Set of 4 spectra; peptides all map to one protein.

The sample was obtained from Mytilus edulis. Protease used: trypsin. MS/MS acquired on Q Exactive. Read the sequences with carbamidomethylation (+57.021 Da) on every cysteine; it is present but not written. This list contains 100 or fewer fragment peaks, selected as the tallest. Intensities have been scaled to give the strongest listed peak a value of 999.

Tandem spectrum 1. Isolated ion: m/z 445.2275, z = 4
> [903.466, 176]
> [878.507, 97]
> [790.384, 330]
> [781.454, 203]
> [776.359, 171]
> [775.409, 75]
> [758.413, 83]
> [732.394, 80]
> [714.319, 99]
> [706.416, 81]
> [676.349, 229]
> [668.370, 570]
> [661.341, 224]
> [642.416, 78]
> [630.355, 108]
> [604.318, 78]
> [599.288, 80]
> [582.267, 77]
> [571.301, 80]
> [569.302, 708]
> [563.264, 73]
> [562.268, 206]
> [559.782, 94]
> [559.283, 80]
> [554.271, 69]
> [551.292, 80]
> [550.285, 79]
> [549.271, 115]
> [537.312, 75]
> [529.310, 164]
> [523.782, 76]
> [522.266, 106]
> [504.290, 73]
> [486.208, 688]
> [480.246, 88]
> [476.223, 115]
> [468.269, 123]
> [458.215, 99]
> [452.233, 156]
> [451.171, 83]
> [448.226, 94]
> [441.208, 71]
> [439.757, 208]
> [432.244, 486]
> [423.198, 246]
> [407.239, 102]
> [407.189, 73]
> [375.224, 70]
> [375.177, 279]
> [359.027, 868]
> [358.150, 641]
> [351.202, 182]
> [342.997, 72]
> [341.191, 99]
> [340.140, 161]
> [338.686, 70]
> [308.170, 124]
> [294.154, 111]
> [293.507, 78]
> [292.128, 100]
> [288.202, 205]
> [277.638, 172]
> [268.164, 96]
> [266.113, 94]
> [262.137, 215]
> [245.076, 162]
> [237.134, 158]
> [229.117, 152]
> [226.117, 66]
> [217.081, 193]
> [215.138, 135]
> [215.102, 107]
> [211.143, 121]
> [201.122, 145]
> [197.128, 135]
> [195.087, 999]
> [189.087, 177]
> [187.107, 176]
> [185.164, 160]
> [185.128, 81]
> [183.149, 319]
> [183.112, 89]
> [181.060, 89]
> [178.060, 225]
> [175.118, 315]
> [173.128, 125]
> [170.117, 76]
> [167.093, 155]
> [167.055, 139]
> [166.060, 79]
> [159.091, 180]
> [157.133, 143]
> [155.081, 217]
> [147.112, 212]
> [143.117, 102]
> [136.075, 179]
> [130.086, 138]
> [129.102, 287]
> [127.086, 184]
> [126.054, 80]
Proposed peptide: GHYQIDEGPIVHGLDK [0.99]
Ions assigned:
129.10 y1-H2O
130.09 y1-NH3
136.08 Imm-Y
147.11 y1
167.09 a2
195.09 b2
262.14 y2
268.16 internal GPI
293.51 y8+++
294.15 internal VHG
308.17 internal HGL
340.14 b3-H2O
358.15 b3
375.22 y3
407.24 internal IVHG
423.20 internal HGLD
432.24 y4
439.76 y8++
458.22 a4
468.27 y9++
486.21 b4
504.29 internal PIVHG
523.78 y10-H2O++
551.29 y5-H2O
569.30 y5
571.30 a5
582.27 b5-NH3
599.29 b5
668.37 y6
714.32 b6
781.45 y7
878.51 y8

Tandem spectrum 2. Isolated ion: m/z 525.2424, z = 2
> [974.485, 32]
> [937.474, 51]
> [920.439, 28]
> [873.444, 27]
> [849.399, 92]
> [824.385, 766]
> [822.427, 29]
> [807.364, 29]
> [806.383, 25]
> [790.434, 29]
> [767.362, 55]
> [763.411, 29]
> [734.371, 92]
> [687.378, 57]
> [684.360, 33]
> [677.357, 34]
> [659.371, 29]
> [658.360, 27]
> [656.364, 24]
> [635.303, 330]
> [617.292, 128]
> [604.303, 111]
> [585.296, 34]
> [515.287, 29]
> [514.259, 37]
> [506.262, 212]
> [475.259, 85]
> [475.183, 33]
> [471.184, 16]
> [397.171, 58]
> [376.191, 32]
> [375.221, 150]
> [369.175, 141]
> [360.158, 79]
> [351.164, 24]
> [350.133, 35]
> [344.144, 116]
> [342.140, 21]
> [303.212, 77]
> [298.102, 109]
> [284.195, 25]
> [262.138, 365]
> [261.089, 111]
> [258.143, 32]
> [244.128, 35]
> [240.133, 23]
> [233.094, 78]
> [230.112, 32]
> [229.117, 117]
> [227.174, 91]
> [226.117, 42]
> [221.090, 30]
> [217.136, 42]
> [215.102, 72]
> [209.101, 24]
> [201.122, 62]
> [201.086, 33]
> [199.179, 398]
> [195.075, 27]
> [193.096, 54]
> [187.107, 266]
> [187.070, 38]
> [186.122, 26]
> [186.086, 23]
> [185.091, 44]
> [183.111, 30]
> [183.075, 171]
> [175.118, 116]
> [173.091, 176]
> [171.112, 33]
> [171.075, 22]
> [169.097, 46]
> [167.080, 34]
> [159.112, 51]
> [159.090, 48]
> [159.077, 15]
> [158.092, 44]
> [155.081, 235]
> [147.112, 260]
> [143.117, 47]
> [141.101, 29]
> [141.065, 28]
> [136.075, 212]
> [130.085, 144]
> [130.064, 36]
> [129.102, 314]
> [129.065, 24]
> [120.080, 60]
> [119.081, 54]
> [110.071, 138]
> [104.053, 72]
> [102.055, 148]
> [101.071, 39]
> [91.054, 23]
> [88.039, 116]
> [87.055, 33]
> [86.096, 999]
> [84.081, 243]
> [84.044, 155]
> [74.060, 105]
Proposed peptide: EADVEMIDK [0.99]
Ions assigned:
84.04 Imm-E-H2O
84.08 Imm-K-NH3
86.10 Imm-L/I
88.04 Imm-D
102.06 a1
104.05 Imm-M
129.10 y1-H2O
130.09 y1-NH3
147.11 y1
173.09 a2
183.08 b2-H2O
201.09 b2
244.13 y2-H2O
262.14 y2
298.10 b3-H2O
344.14 internal DVE
360.16 internal VEM
375.22 y3
397.17 b4-H2O
475.18 internal DVEM
506.26 y4
617.29 y5-H2O
635.30 y5
734.37 y6
849.40 y7
920.44 y8

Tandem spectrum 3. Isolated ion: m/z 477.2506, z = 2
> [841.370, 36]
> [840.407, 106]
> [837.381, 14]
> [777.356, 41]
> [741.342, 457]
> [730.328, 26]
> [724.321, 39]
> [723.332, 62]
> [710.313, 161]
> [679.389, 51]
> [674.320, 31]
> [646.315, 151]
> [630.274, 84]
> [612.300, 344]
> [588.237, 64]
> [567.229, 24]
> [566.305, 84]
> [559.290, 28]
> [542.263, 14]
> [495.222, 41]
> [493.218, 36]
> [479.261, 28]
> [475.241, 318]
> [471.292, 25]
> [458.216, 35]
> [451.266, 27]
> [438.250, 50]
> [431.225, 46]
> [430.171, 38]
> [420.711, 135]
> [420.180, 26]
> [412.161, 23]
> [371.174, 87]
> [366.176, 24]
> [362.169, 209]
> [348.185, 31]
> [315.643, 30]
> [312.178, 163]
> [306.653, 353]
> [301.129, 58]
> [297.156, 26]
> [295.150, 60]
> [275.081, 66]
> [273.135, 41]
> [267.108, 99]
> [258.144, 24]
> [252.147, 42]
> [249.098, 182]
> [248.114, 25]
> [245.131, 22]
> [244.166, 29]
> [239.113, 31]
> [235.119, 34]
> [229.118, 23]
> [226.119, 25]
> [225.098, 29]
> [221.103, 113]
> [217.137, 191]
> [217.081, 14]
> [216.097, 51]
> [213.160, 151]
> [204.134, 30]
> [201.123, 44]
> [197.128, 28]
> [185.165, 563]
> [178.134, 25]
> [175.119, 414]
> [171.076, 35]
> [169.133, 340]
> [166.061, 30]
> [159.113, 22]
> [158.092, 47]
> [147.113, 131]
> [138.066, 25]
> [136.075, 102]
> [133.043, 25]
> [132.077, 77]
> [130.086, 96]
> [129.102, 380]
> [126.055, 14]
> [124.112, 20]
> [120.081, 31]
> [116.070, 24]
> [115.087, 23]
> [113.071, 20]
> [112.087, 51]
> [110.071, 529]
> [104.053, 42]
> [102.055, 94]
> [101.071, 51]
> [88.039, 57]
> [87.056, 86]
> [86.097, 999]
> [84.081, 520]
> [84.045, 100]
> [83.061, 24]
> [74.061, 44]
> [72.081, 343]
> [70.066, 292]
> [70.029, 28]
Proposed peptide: LVEHYHR [0.99]
Ions assigned:
72.08 Imm-V
84.05 Imm-E-H2O
86.10 Imm-L/I
102.06 Imm-E
110.07 Imm-H
112.09 Imm-R-NH3
136.08 Imm-Y
158.09 y1-NH3
175.12 y1
185.17 a2
201.12 internal VE-CO
213.16 b2
229.12 internal VE
239.11 internal EH-CO
249.10 internal EH-H2O
267.11 internal EH
273.14 internal HY-CO
295.15 y2-NH3
301.13 internal HY
306.65 y4++
312.18 y2
362.17 y5-H2O++
366.18 internal VEH
371.17 y5++
412.16 internal EHY-H2O
420.71 y6++
430.17 internal EHY
451.27 a4
458.22 y3-NH3
475.24 y3
479.26 b4
567.23 internal EHYH
612.30 y4
723.33 y5-H2O
724.32 y5-NH3
741.34 y5
840.41 y6

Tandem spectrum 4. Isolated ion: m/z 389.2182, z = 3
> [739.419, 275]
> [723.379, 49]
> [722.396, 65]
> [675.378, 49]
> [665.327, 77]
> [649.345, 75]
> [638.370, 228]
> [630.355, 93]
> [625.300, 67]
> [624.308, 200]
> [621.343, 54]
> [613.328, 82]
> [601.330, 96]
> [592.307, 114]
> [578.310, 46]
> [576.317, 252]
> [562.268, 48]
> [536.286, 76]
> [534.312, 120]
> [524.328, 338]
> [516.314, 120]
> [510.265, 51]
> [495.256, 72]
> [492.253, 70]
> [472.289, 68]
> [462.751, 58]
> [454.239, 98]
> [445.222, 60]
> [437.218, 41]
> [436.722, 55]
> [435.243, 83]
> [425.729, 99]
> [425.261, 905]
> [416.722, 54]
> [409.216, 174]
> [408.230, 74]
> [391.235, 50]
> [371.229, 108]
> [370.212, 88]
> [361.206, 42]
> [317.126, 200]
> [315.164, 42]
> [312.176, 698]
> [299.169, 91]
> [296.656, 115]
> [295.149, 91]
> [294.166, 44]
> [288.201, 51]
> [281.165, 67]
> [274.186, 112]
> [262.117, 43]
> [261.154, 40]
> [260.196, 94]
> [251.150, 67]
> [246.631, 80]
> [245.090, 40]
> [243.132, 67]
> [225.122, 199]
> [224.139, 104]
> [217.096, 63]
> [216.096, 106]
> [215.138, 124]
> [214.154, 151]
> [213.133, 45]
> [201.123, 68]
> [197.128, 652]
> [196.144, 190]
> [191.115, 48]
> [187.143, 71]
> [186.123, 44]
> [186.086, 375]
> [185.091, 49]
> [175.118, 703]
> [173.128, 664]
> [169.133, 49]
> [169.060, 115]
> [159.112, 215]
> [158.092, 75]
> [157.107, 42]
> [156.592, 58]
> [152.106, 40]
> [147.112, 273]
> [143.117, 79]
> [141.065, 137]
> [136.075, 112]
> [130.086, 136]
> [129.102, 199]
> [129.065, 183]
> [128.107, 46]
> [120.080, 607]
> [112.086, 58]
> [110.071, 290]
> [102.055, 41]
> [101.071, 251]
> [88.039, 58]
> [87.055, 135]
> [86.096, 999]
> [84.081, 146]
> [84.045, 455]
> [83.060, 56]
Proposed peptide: QLGQTNVLHR [0.99]
Ions assigned:
84.05 Imm-Q-NH3
86.10 Imm-L/I
87.06 Imm-N
101.07 a1
110.07 Imm-H
112.09 Imm-R-NH3
156.59 y2++
157.11 y1-H2O
158.09 y1-NH3
175.12 y1
186.09 internal GQ
213.13 y3++
214.15 a2
216.10 internal TN
224.14 b2-H2O
225.12 b2-NH3
251.15 internal LH
294.17 y2-H2O
295.15 y2-NH3
299.17 b3
312.18 y2
315.16 internal TNV
361.21 y6-H2O++
370.21 y6++
408.23 y3-NH3
409.22 b4-H2O
425.26 y3
425.73 y7-NH3++
454.24 y8-NH3++
462.75 y8++
510.27 b5-H2O
524.33 y4
621.34 y5-NH3
624.31 b6-H2O
638.37 y5
722.40 y6-NH3
723.38 b7-H2O
739.42 y6

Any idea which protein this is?
Tyrosine-protein kinase (MEDL_33997, A0A8S3SQZ9).

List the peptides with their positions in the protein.
GHYQIDEGPIVHGLDK (111-126), QLGQTNVLHR (157-166), EADVEMIDK (218-226), LVEHYHR (406-412).

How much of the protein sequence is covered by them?
5% of the protein: 42 of 809 residues.